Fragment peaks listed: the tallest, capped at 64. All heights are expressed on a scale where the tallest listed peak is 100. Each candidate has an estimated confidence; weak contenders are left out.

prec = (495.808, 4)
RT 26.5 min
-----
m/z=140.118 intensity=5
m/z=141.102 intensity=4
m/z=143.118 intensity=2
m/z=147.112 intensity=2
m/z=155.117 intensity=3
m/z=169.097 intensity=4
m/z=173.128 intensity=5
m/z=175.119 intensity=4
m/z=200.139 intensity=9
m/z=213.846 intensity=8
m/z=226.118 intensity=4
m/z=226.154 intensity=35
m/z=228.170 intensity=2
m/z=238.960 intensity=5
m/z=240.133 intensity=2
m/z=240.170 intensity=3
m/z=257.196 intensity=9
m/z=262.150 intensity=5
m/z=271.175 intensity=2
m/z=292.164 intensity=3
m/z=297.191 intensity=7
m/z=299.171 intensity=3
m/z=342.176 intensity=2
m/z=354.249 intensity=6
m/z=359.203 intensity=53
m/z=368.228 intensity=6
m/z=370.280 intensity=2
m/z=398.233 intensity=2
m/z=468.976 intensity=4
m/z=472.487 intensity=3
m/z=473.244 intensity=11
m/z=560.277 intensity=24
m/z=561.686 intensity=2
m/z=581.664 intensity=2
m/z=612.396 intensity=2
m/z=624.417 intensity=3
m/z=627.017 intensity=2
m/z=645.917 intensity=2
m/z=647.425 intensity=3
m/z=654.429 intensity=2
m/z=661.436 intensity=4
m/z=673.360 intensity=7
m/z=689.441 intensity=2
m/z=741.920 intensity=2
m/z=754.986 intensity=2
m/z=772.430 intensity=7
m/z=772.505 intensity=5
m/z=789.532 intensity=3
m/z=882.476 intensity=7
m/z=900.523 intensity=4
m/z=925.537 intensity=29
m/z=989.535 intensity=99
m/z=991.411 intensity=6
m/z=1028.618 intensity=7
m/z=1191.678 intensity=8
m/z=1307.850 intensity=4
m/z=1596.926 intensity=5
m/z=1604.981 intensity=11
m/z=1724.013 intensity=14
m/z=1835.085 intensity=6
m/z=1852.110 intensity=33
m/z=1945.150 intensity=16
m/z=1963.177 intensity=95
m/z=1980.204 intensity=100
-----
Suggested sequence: KKKIYKYKKVLSNPSR 0.99
Molecular formula: C92H158N26O22; Explained intensity: 45%; Cleavages seen: 14 of 15; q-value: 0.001; From protein: C-Maf-inducing protein (CMIP, Q8IY22); Residues: 159-174
Fragment matches: 175.119 -> y1, 262.150 -> y2, 359.203 -> y3, 473.244 -> y4, 560.277 -> y5, 673.360 -> y6, 772.430 -> y7, 900.523 -> y8, 1028.618 -> y9, 1191.678 -> y10, 741.920 -> y12²⁺, 1724.013 -> y14, 1852.110 -> y15, 257.196 -> b2, 661.436 -> b5, 789.532 -> b6, 1307.850 -> b10, 654.429 -> b10²⁺, 342.176 -> y3-NH3, 1835.085 -> y15-NH3, 240.170 -> b2-NH3, 772.505 -> b6-NH3, 645.917 -> b10-NH3²⁺, 1604.981 -> b13-NH3, 1980.204 -> parent, 370.280 -> internal KKI

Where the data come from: The study's record names Homo sapiens and Human immunodeficiency virus 1. Conditions of this sample: strain: CD4.221-C*12:02; material: B lymphoblastoid cells; treatment: HIV-1 NL4-3 infection; genotype: virus wild type; time: 3 days post infection; extract: HLA class I peptides (W6/32 immunoprecipitation); fraction: odd fraction pool. Protease treatment was omitted before the peptides were measured. Instrument of acquisition: Q Exactive HF.